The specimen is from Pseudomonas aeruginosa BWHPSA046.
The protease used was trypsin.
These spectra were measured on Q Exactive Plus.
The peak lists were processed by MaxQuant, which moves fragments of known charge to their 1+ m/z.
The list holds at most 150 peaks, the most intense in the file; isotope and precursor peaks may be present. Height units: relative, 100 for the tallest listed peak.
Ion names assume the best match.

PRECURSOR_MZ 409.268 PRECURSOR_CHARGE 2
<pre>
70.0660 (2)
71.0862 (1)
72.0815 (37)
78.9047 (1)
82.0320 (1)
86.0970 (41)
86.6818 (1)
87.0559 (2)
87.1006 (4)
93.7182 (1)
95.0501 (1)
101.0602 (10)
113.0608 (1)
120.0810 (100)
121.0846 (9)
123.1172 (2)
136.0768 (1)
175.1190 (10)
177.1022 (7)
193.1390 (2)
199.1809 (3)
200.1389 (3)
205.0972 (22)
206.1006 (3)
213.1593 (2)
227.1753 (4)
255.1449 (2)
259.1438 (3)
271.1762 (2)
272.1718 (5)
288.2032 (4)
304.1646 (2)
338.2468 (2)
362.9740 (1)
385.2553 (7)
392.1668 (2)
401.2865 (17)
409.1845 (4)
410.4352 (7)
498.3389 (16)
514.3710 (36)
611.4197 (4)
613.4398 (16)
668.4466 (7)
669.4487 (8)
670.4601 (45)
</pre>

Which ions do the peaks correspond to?
72.08 V immonium | 86.10 L/I immonium | 87.10 L/I immonium 13C | 120.08 F immonium | 121.08 F immonium 13C | 175.12 y1 | 177.10 a2 | 199.18 internal LL-CO | 205.10 b2 | 206.10 b2 13C | 213.16 internal VL | 227.18 internal LL | 271.18 y2-NH3 | 288.20 y2 | 304.16 b3 | 401.29 y3 | 514.37 y4 | 613.44 y5 | 670.46 y6

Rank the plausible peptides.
{"FGVLLIR": "99%"}

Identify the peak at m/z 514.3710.
The m/z 514.3710 peak is y4, meaning the last 4 residues (LLIR), charge 1+.

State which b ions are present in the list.
b2 and b3.

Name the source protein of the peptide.
Aldehyde dehydrogenase family protein (gapN, A0A0C7CWG2), residues 215 to 221; it is shared, with other genes numbering 3.

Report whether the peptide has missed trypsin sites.
None were missed.